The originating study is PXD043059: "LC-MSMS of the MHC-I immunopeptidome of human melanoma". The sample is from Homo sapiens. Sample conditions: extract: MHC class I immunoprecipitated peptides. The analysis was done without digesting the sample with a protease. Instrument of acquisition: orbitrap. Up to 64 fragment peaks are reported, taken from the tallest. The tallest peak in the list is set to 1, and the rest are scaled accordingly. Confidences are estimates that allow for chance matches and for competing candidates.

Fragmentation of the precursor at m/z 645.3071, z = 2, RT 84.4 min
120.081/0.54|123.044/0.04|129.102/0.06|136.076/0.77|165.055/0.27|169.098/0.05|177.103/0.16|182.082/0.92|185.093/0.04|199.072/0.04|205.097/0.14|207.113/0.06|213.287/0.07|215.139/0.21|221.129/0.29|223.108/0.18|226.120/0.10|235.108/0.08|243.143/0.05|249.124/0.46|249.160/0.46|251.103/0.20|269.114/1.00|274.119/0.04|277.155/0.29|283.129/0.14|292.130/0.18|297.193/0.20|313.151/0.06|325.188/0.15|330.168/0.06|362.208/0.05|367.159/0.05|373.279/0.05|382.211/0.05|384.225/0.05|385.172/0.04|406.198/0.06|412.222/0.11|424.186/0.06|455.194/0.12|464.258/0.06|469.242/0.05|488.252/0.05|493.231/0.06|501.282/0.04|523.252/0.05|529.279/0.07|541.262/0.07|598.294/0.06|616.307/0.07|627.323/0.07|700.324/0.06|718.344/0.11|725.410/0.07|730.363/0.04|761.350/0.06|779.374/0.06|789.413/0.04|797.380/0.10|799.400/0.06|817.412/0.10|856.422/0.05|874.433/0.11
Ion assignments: 182.082 (y1), 269.114 (y2), 797.380 (y8), 277.155 (b2), 406.198 (b3), 493.231 (b4), 718.344 (b7), 817.412 (b8), 874.433 (b9), 251.103 (y2-H2O), 455.194 (y4-H2O), 779.374 (y8-H2O), 799.400 (b8-H2O), 856.422 (b9-H2O), 249.160 (a2), 789.413 (a8), 169.098 (int PA), 177.103 (int GF-CO), 185.093 (int SP), 205.097 (int GF), 207.113 (int FS-CO), 226.120 (int PAG), 235.108 (int FS), 274.119 (int GFS-H2O), 292.130 (int GFS), 313.151 (int SPAG), 325.188 (int PAGV), 330.168 (int LES), 382.211 (int PAGVG), 385.172 (int ESPA), 529.279 (int PAGVGF), 120.081 (immonium F), 136.076 (immonium Y)
Proposed sequence: YLESPAGVGFSY, probability 99%
Modified residues: none | Molecular formula: C61H84N12O19 | Monoisotopic mass: 1288.5976 Da | Precursor error: +1.6 ppm | Explained intensity: 67% | From protein: Lysosomal protective protein (CTSA, P10619) | Residues: 125-136 | Protein's organism: Homo sapiens | Residues whose order the peaks leave open: Y1-L2, P5-G7